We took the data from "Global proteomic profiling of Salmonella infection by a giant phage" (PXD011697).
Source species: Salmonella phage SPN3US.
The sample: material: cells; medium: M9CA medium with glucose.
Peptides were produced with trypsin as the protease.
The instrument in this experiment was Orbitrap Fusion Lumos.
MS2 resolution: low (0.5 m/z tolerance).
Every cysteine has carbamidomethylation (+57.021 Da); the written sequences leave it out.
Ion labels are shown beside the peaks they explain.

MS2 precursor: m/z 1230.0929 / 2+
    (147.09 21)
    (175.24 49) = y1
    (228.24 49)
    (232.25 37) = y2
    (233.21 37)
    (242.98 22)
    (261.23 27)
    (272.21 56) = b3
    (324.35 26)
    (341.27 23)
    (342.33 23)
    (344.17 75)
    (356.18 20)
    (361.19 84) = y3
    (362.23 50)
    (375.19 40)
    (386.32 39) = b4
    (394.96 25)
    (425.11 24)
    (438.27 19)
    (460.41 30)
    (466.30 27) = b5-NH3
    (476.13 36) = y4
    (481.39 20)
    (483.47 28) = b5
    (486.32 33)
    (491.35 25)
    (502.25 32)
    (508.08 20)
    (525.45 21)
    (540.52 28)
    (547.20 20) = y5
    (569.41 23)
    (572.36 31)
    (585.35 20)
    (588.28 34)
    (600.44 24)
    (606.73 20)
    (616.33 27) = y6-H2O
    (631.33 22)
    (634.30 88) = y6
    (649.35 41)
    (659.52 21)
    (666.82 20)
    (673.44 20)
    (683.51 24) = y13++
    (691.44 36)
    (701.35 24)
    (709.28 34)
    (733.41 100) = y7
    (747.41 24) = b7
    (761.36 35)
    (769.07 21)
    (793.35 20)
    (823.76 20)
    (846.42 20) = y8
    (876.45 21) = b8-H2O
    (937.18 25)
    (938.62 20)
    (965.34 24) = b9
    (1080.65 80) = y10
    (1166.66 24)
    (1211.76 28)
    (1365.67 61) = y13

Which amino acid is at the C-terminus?
Residue: arginine (R).

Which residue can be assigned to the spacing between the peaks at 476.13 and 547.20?
With a residue mass of 71.04, alanine (A) matches the gap of 71.07.

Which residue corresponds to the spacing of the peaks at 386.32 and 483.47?
Peak-to-peak difference 97.15; matches proline (P), residue mass 97.05.

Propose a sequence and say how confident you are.
SAINPYTFAEPTSPHIVSADEGR [0.99]

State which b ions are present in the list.
b3, b4, b5, b7 and b9.

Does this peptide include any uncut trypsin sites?
None.

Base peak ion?
It is y7 at m/z 733.41: the last 7 residues (VSADEGR), charge 1+.

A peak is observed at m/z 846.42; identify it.
m/z 846.42, ion y8, the last 8 residues (IVSADEGR), charge 1+.